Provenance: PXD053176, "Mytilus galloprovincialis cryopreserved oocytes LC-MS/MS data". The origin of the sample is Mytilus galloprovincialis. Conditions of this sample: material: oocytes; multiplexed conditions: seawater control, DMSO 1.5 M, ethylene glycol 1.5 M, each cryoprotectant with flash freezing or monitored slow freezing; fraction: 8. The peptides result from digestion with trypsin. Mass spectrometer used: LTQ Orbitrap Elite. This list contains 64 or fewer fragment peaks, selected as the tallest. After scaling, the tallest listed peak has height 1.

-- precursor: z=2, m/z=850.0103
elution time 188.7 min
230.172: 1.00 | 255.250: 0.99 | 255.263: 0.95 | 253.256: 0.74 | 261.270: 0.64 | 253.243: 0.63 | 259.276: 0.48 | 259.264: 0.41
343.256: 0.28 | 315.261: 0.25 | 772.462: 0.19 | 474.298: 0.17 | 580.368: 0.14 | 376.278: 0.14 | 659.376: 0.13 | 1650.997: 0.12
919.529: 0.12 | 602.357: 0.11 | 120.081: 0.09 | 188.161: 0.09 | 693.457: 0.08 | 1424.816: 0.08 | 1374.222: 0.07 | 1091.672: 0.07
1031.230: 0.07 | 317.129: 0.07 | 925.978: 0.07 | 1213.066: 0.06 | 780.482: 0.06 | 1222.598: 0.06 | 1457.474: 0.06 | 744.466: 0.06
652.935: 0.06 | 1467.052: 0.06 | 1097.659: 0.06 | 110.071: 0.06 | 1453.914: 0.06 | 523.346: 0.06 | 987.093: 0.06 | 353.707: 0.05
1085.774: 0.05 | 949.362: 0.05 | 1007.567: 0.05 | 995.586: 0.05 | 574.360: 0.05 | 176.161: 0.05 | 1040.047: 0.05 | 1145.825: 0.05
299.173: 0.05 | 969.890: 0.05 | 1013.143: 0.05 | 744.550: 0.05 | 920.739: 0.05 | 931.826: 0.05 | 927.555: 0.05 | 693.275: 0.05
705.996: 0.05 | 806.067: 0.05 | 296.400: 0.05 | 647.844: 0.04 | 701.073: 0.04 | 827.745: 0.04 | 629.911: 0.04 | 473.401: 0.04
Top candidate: [TMT6plex]-LMQGLFSLGFK[TMT6plex], 0.99
Modifications: a TMT 6/10/11-plex tag on the N-terminus and a TMT 6/10/11-plex tag on K11
Elemental formula: C75[13C]8H133N15[15N]2O18S
Theoretical neutral mass: 1697.9944 Da
Mass error: +6.8 ppm
Share of listed intensity explained: 30%
Bonds covered: 10 of 10
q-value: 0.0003
Protein match: UDP-glucose:glycoprotein glucosyltransferase (MGAL_10B055210, A0A8B6CDP2)
Residues: 404-414
Protein's organism: Mytilus galloprovincialis
Neutral mass: 1698.006 Da
Interpreted peaks: 376.278 (y1), 523.346 (y2), 580.368 (y3), 693.457 (y4), 780.482 (y5), 927.555 (y6), 1097.659 (y8), 343.256 (b1), 474.298 (b2), 602.357 (b3), 659.376 (b4), 772.462 (b5), 919.529 (b6), 315.261 (a1), 574.360 (a3), 744.466 (a5), 120.081 (imm F), 230.172 (cleaved tag)